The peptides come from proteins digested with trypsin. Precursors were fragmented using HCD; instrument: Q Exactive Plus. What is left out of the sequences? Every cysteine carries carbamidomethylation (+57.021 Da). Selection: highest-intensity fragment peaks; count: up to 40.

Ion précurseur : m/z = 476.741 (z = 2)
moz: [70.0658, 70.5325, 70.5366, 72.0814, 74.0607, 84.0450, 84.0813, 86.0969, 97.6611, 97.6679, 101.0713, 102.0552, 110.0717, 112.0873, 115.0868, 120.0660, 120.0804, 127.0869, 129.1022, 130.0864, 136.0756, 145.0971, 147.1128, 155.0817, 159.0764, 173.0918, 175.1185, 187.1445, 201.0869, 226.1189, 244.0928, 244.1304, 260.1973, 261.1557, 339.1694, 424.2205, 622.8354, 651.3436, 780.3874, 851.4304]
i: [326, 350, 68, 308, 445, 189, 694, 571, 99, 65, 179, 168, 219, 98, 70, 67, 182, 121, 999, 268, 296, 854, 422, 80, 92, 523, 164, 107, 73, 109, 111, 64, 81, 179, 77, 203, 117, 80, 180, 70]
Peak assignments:
147.11  y1 +K
261.16  y2 +N
424.22  y3 +Y
651.34  y5 +NI
780.39  y6 +E
851.43  y7 +A
173.09  b2 +TA
129.10  y1-H2O
130.09  y1-NH3
244.13  y2-NH3
155.08  b2-H2O
74.06  a1
145.10  a2
201.09  AE internal
244.09  EN internal
84.05  imm(E-H2O)
84.08  imm(K-NH3)
86.10  imm(L/I)
102.06  imm(E)
136.08  imm(Y)
Top candidate: TAENIYNK
Confidence: high
PTMs: none | Cleavages seen: 6 of 7